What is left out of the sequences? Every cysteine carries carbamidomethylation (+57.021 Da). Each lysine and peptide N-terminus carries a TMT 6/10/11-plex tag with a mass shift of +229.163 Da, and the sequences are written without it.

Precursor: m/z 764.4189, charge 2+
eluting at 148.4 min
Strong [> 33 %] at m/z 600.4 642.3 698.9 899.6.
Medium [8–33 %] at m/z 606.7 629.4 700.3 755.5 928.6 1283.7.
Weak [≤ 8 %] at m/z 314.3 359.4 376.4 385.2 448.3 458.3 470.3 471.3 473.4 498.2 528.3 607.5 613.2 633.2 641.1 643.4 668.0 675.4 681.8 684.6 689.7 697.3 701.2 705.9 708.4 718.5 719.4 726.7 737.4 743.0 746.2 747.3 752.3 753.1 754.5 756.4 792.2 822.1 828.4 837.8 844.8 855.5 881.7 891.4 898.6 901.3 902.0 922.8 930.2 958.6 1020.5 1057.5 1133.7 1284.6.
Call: AGLEPMAPTDALL
P(correct): 0.99
Monoisotopic mass: 1526.8217 Da; Matched intensity: 37%; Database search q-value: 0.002; Source protein: Narbonolide/10-deoxymethynolide synthase PikA1 (PAPYR_8948, A0ABQ8U9J5); Residues: 13345-13357; Organism: Paratrimastix pyriformis; Neutral mass: 1526.823 Da; Order not fixed by the main ion series: A1-L3, P5-M6, P8-A11
What each peak is: 629.4 y6, 700.3 y7, 928.6 y9, 1057.5 y10, 471.3 b3, 600.4 b4, 828.4 b6, 899.6 b7, 1283.7 b11, 755.5 parent-H2O²⁺, 701.2 y7+i, 1284.6 b11+i

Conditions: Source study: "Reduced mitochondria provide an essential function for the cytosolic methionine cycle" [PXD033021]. The sample comes from Paratrimastix pyriformis. Protein digestion was performed with trypsin. The instrument was Orbitrap Fusion, and the fragmentation method was CID. The fragment scans are low resolution (about ±0.5 m/z).